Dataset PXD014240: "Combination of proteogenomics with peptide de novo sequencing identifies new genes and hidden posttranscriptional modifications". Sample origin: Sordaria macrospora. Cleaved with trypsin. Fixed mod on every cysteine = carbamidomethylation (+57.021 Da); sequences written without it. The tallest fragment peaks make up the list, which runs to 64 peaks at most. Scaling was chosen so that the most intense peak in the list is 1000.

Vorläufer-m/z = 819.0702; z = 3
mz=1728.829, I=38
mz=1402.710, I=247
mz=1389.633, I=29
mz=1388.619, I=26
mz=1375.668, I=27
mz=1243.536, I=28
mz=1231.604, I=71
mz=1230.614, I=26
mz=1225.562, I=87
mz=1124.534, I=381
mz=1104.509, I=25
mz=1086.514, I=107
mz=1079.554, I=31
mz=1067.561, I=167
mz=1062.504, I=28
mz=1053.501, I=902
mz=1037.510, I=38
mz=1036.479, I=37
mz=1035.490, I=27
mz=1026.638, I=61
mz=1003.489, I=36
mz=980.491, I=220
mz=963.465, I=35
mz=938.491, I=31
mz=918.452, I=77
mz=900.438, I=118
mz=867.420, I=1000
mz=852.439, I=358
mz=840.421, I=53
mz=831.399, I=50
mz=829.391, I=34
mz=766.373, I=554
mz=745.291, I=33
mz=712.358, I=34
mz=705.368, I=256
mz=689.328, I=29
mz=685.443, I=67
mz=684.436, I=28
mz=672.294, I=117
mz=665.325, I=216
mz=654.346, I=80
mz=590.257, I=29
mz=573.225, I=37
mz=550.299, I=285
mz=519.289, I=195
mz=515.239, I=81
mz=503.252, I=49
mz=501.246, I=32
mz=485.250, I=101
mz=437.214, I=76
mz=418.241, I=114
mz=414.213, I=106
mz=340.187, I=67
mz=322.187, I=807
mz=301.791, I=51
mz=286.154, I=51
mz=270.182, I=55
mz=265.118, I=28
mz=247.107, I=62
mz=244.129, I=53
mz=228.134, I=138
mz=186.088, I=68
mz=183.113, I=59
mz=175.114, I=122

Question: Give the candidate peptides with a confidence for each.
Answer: GAVWADKPLEYTAWTTDIDFR
Reliability: 99%

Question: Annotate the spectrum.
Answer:
867.420  y7
1053.501  y8
322.187  y2
766.373  y6
1124.534  y9
550.299  y4
1402.710  b13
665.325  y5
1067.561  b10
228.134  b3
414.213  b4
485.250  b5
437.214  y3
340.187  PLE internal
247.107  YT-H2O internal
244.129  DK internal
286.154  VW internal
503.252  PLEY internal
1036.479  y8-NH3
501.246  WADK internal
265.118  YT internal
1035.490  y8-H2O
1230.614  b11

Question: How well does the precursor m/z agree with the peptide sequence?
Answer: The error is +1.3 ppm, given a calculated m/z of 819.0691.

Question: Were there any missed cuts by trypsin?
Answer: None present.